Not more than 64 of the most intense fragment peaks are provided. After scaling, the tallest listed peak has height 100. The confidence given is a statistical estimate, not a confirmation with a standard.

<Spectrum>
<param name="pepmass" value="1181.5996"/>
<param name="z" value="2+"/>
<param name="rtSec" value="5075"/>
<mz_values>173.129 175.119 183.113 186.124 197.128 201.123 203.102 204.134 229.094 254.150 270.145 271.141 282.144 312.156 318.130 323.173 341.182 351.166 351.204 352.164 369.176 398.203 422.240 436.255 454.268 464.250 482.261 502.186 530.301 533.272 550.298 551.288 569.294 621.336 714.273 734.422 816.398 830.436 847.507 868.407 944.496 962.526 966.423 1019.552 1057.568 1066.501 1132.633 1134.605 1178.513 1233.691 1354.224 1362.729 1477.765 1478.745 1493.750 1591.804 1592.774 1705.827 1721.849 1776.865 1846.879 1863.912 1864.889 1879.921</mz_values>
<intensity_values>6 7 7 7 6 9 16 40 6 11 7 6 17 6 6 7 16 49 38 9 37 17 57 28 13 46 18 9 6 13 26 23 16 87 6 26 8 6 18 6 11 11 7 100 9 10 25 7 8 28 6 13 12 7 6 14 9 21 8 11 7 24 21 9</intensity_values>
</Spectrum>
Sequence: QVASISANNDETIGDLIAQAFGK
Chance of being right: 99%
Theoretical neutral mass: 2361.1812 Da | Cleavages seen: 17 of 22 | Observed mass: 2361.185 Da | Order taken from the database: Q1-I5, G22-K23
Peak labels: [(173.129, "internal-SI-CO"), (183.113, "internal-SI-H2O"), (186.124, "y2-H2O+"), (201.123, "internal-SI"), (204.134, "y2+"), (229.094, "internal-NN"), (271.141, "internal-AQA"), (282.144, "b3-NH3+"), (351.204, "y3+"), (369.176, "b4-NH3+"), (422.240, "y4+"), (482.261, "b5-NH3+"), (533.272, "y5-NH3+"), (550.298, "y5+"), (569.294, "b6-NH3+"), (621.336, "y6+"), (734.422, "y7+"), (847.507, "y8+"), (868.407, "b9-NH3+"), (962.526, "y9+"), (1019.552, "y10+"), (1132.633, "y11+"), (1233.691, "y12+"), (1362.729, "y13+"), (1477.765, "y14+"), (1591.804, "y15+"), (1705.827, "y16+"), (1776.865, "y17+"), (1846.879, "y18-NH3+"), (1863.912, "y18+")]

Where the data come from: Origin (species): Maribacter sp. MAR_2009_72. The sample: strain: MAR_2009_72 (DSM 29384); material: cells; medium: HaHa_100V with 0.3 g/L casamino acids; treatment: galactose; dose: 2 g/L; time: harvest at OD600 0.25. Proteolysis: trypsin. The instrument in this experiment was Q Exactive HF; ions were fragmented by HCD.